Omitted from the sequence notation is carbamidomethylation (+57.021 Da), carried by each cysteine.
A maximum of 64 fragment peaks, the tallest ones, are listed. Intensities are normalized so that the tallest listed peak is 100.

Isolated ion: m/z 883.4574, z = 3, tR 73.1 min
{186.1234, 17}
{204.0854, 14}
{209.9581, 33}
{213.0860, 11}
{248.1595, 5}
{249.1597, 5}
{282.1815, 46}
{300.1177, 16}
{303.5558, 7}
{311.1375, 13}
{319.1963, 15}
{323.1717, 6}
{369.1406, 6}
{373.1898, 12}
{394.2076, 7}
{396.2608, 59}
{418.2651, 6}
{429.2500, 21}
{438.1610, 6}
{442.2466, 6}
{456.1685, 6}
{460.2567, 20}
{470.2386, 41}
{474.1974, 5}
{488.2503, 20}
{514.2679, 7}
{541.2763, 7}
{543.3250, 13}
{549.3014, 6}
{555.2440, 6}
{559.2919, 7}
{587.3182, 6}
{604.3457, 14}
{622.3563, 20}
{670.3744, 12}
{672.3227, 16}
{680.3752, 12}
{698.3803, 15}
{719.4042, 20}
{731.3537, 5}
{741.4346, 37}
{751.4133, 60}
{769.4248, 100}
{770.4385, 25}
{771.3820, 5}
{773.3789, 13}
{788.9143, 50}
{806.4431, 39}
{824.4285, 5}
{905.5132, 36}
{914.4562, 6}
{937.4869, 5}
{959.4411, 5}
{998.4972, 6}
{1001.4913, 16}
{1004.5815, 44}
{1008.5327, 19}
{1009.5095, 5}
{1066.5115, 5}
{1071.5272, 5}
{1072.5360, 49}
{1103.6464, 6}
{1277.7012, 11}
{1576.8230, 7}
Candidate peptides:
1. TGPM[Oxidation]KEIN[Deamidated]LAPDSSSVVVSGLMVATK	uncertain, 60%
2. TGP[Oxidation]MKEIN[Deamidated]LAPDSSSVVVSGLMVATK	outside chance, 35%
Same sequence; the site is what is uncertain.
Observed mass: 2647.350 Da
Peak annotations for the leading candidate:
  788.9143 y(16)(2+)
  1072.5360 b(10)
  282.1815 internal LAP
  1004.5815 y(10)
  806.4431 y(8)
  905.5132 y(9)
  719.4042 y(7)
  1008.5327 b(10)-CH4SO
  1001.4913 b(9)
  300.1177 internal PDS
  319.1963 y(3)
  543.3250 y(11)-H2O(2+)
  773.3789 b(7)
  373.1898 internal PM[Oxidation]K
  1277.7012 y(13)
  1576.8230 y(16)
  418.2651 y(4)
  1103.6464 y(11)
  549.3014 y(5)
  248.1595 y(2)
  824.4285 y(17)(2+)

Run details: This one is from Homo sapiens. Conditions of this sample: material: aortic valve leaflet; extract: 4 M guanidine hydrochloride extract (core matrisome), deglycosylated. Proteolytic enzyme: trypsin. Fragment spectra were generated by HCD and measured on Q Exactive HF.